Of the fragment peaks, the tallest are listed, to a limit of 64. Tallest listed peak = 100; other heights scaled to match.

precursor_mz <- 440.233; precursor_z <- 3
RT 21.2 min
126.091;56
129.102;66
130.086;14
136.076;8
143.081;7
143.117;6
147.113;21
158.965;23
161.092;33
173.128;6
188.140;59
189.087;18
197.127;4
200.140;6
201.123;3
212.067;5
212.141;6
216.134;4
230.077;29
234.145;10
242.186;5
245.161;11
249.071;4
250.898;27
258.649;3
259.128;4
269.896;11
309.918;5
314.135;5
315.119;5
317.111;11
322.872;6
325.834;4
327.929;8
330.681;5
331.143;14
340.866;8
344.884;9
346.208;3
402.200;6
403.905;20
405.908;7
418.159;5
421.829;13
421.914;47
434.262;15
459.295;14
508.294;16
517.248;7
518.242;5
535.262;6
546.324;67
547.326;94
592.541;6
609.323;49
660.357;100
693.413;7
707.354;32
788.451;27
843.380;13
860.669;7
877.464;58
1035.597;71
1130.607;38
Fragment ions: 147.113 = y1 +K | 234.145 = y2 +S | 434.262 = y4 +SL | 660.357 = y6 +PE | 330.681 = y6^2+ | 788.451 = y7 +K | 508.294 = y9^2+ +NI | 1130.607 = y10 +D | 609.323 = y11^2+ +S | 189.087 = b2 +TS | 418.159 = b4 +DN | 129.102 = y1-H2O | 130.086 = y1-NH3 | 216.134 = y2-H2O | 161.092 = a2 | 314.135 = int(PES) | 317.111 = int(SDN)
ID: TSDNIKPESLSK
How sure: near certain
Lower-ranked matches: none close
Calculated mass: 1317.6776 Da
Share of listed intensity explained: 35%
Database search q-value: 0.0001
Protein: Heat shock protein 90, putative (PF3D7_1118200, Q8III6)
Protein positions: 407-418
Measured neutral mass: 1317.677 Da
Stretches of unproven order: P7-E8, S9-L10

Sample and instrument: This one is from Plasmodium falciparum 3D7. Conditions of this sample: strain: 3D7; material: schizont-stage parasites (saponin-lysed infected erythrocytes); treatment: vehicle (DMSO); time: 11 hours labelling, 34 to 45 hours post-invasion; medium: RPMI 1640 with Albumax II; extract: YnMyr-labelled proteins, neutravidin enriched. Proteolysis: trypsin. Instrument for these spectra: Q Exactive.